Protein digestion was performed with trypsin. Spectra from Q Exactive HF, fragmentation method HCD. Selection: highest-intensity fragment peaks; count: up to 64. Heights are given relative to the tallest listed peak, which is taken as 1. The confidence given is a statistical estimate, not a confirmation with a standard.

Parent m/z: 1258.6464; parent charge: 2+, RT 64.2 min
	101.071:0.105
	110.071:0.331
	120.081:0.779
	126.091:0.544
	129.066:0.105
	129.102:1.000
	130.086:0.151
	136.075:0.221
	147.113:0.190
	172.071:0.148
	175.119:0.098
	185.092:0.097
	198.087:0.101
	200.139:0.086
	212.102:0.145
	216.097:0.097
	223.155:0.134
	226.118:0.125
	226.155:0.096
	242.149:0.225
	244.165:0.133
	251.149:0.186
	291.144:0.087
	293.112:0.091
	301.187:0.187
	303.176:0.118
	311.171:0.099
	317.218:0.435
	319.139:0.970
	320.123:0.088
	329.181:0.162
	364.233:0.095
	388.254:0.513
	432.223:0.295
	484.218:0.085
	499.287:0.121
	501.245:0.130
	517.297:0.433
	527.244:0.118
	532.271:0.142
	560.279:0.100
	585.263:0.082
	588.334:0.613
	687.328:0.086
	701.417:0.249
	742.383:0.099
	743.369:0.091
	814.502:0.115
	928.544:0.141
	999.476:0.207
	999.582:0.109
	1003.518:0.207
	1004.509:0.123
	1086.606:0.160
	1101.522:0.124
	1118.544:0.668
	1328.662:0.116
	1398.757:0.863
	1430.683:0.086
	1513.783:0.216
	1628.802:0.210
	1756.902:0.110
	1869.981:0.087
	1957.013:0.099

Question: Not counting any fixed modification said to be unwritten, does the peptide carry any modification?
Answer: Yes, namely acetylation on K22.

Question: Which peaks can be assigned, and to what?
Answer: 147.113 y1, 317.218 y2, 388.254 y3, 517.297 y4, 588.334 y5, 701.417 y6, 814.502 y7, 928.544 y8, 999.582 y9, 1086.606 y10, 1398.757 y13, 1513.783 y14, 1628.802 y15, 1756.902 y16, 1869.981 y17, 1957.013 y18, 172.071 b2, 319.139 b3, 432.223 b4, 560.279 b5, 1003.518 b9, 1118.544 b10, 1430.683 b13, 129.102 y1-H2O, 130.086 y1-NH3, 499.287 y4-H2O, 742.383 b7-H2O, 743.369 b7-NH3, 1101.522 b10-NH3, 291.144 a3, 185.092 internal PS, 198.087 internal QS-H2O, 216.097 internal QS, 242.149 internal IQ, 311.171 internal IQS-H2O, 329.181 internal IQS, 585.263 internal PSQSAN, 101.071 immonium Q, 120.081 immonium F, 126.091 immonium K(ac)-NH3

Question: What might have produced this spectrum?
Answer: NGFIQSLKDDPSQSANLLAEAK[+42.0106]K
Posterior probability: 90%

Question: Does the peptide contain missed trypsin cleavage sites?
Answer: 1 in total, after K8.